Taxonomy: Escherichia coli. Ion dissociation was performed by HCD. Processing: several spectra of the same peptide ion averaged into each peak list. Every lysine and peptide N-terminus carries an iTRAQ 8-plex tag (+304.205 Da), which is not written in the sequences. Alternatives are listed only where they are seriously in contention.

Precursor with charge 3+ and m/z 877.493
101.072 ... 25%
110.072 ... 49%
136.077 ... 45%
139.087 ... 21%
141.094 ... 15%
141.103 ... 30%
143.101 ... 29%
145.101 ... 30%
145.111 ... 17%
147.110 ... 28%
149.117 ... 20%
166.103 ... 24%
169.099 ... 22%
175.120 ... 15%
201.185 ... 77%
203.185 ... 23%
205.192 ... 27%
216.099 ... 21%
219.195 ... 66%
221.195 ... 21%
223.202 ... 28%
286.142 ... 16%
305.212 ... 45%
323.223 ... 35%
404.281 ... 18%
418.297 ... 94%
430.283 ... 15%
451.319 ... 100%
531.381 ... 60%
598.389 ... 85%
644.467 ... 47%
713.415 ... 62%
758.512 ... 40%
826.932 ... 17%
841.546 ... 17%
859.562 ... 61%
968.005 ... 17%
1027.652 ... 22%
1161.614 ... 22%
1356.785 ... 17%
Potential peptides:
1. ILINTPASQGGIGDLYN(+0.98)FK: near certain, 99%
PTMs: deamidation on N17
Molecular formula: C106[13C]14H192N28[15N]2O35
Calculated monoisotopic mass: 2629.4577 Da
Matched intensity: 58%
Protein's organism: Escherichia coli
Stretches of unproven order: P6-A7, S8-G11, G13-Y16
Labelled peaks: 451.32 (y(1)) | 598.39 (y(2)) | 713.42 (y(3)) | 1161.61 (y(7)) | 418.30 (b(1)) | 531.38 (b(2)) | 644.47 (b(3)) | 758.51 (b(4)) | 859.56 (b(5)) | 1027.65 (b(7)) | 1356.79 (b(11)) | 841.55 (b(5)-18) | 141.10 (PA-28 internal) | 169.10 (PA internal) | 216.10 (NT internal) | 286.14 (IGD internal) | 101.07 (immonium Q) | 136.08 (immonium Y) | 305.21 (tag ion)